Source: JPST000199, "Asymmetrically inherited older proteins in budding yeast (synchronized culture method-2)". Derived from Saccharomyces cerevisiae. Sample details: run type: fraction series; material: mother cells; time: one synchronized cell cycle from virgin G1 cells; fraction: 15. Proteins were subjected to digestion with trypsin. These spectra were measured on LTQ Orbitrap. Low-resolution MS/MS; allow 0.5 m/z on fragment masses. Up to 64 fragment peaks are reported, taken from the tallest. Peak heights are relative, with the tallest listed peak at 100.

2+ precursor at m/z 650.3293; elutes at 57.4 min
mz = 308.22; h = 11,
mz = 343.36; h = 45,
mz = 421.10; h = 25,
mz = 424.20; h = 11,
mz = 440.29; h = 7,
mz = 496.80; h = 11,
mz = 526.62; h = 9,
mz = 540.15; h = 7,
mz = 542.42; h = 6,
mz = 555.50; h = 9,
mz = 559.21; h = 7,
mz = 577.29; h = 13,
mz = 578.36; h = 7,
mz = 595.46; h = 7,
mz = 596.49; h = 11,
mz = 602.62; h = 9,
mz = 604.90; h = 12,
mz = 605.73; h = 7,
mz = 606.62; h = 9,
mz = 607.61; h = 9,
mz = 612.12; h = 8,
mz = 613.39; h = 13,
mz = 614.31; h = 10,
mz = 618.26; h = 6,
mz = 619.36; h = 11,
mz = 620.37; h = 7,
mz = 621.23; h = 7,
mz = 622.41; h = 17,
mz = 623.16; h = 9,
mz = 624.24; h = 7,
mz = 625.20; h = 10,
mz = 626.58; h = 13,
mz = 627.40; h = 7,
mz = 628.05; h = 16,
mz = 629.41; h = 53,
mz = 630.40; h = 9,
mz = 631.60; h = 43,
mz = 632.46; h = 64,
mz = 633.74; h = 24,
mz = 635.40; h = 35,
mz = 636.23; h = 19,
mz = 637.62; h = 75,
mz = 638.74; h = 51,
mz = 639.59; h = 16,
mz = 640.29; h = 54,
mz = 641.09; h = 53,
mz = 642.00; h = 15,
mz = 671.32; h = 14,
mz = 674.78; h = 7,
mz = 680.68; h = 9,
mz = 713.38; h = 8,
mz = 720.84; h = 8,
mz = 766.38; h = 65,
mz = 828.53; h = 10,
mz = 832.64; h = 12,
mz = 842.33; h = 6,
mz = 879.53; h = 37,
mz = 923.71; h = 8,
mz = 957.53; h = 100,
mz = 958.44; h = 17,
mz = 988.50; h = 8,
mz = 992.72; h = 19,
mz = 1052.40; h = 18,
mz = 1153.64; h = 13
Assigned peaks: 308.22 is b2, 343.36 is y3, 421.10 is b3, 496.80 is y9++, 629.41 is y6, 630.40 is y6 iso1, 671.32 is b5, 766.38 is y7, 842.33 is b7, 879.53 is y8, 957.53 is b8, 958.44 is b8 iso1, 992.72 is y9, 1153.64 is b10
Proposed sequence: FC[Carbamidomethyl]IIHGNDPVK
Estimated probability: 99%
Modified residues: carbamidomethylation on C2; Monoisotopic mass: 1298.6441 Da; Error: -0.1 ppm; Explained intensity: 34%; Protein's organism: Saccharomyces cerevisiae; Residues whose order the peaks leave open: F1-C2, G6-N7, P9-V10